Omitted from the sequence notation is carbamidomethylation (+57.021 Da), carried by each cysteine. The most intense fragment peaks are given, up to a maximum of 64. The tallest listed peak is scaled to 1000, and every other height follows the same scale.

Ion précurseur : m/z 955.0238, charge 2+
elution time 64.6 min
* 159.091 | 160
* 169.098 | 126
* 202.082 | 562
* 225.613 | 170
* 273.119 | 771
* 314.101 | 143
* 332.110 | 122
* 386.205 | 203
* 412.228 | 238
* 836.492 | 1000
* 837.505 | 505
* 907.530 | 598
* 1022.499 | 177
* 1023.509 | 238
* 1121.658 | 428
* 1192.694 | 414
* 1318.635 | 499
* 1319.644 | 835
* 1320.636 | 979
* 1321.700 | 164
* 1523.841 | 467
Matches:
1) NSALTTEATLAPITIQHK: 90%
Chemical formula: C83H141N23O28
Theoretical neutral mass: 1908.0316 Da
Error: +0.7 ppm
Bonds covered: 8 of 17
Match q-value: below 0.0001
Protein match: Caleosin (A0A3Q7I8T6)
Residues: 14-31
Residues the ladder does not order: N1-S2, T5-E7, T9-L10, P12-I15, Q16-K18
Fragment matches:
* 159.091 | 160 "n/a"
* 169.098 | 126 "internal-AP"
* 202.082 | 562 "b2"
* 225.613 | 170 "n/a"
* 273.119 | 771 "b3"
* 314.101 | 143 "n/a"
* 332.110 | 122 "n/a"
* 386.205 | 203 "b4"
* 412.228 | 238 "y3"
* 836.492 | 1000 "y7"
* 837.505 | 505 "n/a"
* 907.530 | 598 "y8"
* 1022.499 | 177 "n/a"
* 1023.509 | 238 "n/a"
* 1121.658 | 428 "y10"
* 1192.694 | 414 "y11"
* 1318.635 | 499 "n/a"
* 1319.644 | 835 "n/a"
* 1320.636 | 979 "n/a"
* 1321.700 | 164 "n/a"
* 1523.841 | 467 "y14"

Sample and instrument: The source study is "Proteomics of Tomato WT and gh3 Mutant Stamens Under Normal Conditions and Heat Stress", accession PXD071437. The analysed material came from Solanum lycopersicum. Proteomes of tomato Micro-Tom wild type and gh3 mutant stamens are compared. Stamens from 10 mm buds were sampled under normal conditions and after 5 days of heat stress. The design tests genotype and heat effects. Recorded for this sample: strain: Micro-Tom; material: stamens from 10 mm floral buds. Digestion protease: trypsin. Instrument for these spectra: Q Exactive.